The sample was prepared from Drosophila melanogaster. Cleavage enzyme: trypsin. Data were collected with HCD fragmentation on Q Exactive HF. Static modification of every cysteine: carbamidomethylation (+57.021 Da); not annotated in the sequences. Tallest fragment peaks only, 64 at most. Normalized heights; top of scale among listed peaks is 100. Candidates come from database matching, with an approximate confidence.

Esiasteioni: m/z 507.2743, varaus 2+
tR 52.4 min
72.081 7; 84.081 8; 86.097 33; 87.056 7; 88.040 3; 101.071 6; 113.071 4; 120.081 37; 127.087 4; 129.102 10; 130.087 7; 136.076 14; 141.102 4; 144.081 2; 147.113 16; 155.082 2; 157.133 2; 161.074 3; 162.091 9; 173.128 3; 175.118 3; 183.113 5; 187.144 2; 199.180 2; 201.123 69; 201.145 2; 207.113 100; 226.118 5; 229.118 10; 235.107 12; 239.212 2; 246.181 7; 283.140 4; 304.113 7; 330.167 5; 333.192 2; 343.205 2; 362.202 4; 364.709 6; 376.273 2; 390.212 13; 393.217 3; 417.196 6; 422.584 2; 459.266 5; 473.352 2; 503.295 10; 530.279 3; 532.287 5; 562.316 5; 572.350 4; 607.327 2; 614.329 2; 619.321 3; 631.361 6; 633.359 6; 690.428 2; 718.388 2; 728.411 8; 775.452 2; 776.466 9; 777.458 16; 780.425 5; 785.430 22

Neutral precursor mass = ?
The value is 1012.534 Da, the product of (m/z − 1.00728) and 2.

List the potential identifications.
{"DLGPQIGWK": "secure, 99%"}

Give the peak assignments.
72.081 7 [?]; 84.081 8 [K-NH3 immonium]; 86.097 33 [L/I immonium]; 87.056 7 [?]; 88.040 3 [a1]; 101.071 6 [Q immonium]; 113.071 4 [?]; 120.081 37 [?]; 127.087 4 [?]; 129.102 10 [y1-H2O]; 130.087 7 [y1-NH3]; 136.076 14 [?]; 141.102 4 [?]; 144.081 2 [?]; 147.113 16 [y1]; 155.082 2 [?]; 157.133 2 [?]; 161.074 3 [?]; 162.091 9 [?]; 173.128 3 [?]; 175.118 3 [?]; 183.113 5 [?]; 187.144 2 [?]; 199.180 2 [?]; 201.123 69 [a2]; 201.145 2 [?]; 207.113 100 [?]; 226.118 5 [?]; 229.118 10 [b2]; 235.107 12 [?]; 239.212 2 [?]; 246.181 7 [?]; 283.140 4 [internal GPQ]; 304.113 7 [?]; 330.167 5 [?]; 333.192 2 [y2]; 343.205 2 [?]; 362.202 4 [?]; 364.709 6 [y6++]; 376.273 2 [?]; 390.212 13 [y3]; 393.217 3 [y7++]; 417.196 6 [?]; 422.584 2 [?]; 459.266 5 [?]; 473.352 2 [?]; 503.295 10 [y4]; 530.279 3 [?]; 532.287 5 [?]; 562.316 5 [?]; 572.350 4 [?]; 607.327 2 [?]; 614.329 2 [y5-NH3]; 619.321 3 [?]; 631.361 6 [y5]; 633.359 6 [?]; 690.428 2 [?]; 718.388 2 [?]; 728.411 8 [y6]; 775.452 2 [?]; 776.466 9 [?]; 777.458 16 [?]; 780.425 5 [?]; 785.430 22 [y7]

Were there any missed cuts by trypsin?
None present.

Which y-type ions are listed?
y1, y2, y3, y4, y5, y6 and y7.